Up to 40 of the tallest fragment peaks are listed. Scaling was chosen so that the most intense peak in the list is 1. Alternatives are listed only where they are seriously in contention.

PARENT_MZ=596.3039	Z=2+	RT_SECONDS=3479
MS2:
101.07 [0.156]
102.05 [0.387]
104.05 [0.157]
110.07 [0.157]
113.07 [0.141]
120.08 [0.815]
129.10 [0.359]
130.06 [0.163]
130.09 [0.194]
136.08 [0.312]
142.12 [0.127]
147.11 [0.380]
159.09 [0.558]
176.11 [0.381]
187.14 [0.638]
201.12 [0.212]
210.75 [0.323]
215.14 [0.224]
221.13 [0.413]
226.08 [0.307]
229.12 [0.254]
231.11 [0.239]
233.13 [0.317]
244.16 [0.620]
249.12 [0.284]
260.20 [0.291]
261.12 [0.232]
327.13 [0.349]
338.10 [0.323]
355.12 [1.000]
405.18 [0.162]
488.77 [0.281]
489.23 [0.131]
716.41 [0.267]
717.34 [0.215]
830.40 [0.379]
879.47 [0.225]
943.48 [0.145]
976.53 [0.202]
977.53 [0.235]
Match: FTLGEDWVPK
Posterior probability: 0.90
Formula: C57H82N12O16
Calculated mass: 1190.5972 Da
Intensity explained: 38%
Backbone bonds with an ion: 4 of 9
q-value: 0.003
Protein match: Ubiquitin carboxyl-terminal hydrolase (LOC116289244, A0A6P8HA04)
Location: 491-500
Stretches of unproven order: F1-T2, G4-V8
Assignments:
102.05	Imm-E
120.08	Imm-F
129.10	y1-H2O
130.09	y1-NH3
147.11	y1
159.09	Imm-W
221.13	a2
231.11	b2-H2O
244.16	y2
249.12	b2
830.40	y7
943.48	y8

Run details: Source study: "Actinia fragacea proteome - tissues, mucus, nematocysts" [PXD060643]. Taxon: Actinia fragacea. Proteome survey of the sea anemone Actinia fragacea, comparing the venomous nematocyst extract with four tissues (acrorhagi, tentacles, mesenteric filaments, column) and mucus secretion. Nematocysts were isolated from pooled tentacles of specimen batches, and tissues and mucus were dissected from three specimens, to catalogue toxins, antimicrobial peptides and other bioactive proteins. Conditions of this sample: extract: SDT buffer protein extract, trypsin digest. The enzyme used for digestion was trypsin. The spectra come from Q Exactive HF, and fragmentation was by HCD.